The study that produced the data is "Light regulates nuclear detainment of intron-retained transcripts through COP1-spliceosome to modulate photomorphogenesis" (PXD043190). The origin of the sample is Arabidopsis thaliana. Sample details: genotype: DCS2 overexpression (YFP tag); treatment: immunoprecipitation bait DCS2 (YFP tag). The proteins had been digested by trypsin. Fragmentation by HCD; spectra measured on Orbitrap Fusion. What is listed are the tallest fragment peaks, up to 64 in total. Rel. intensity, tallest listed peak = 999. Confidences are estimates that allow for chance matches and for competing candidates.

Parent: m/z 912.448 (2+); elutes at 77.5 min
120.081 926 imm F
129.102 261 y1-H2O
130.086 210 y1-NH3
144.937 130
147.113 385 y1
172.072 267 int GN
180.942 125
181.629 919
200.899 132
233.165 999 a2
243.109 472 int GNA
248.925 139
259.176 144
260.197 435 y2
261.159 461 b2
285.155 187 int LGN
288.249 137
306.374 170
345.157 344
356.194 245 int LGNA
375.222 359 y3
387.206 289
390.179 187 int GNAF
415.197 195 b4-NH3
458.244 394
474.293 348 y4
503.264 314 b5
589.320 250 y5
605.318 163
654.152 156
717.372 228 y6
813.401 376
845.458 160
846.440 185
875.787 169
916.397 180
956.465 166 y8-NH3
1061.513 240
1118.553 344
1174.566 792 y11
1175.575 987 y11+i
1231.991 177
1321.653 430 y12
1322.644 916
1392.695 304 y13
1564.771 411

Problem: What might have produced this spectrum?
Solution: FLGNAFGGSQQQDVDLK
Posterior probability: 99%

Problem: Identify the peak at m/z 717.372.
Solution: The peak at m/z 717.372 is assigned to y6, which represents the last 6 residues (QDVDLK), charge 1+.

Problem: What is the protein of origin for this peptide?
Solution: Alpha/beta-Hydrolases superfamily protein (At3g10840, A4IJ41), residues 444 to 460; the same sequence is also encoded elsewhere (other genes: 3).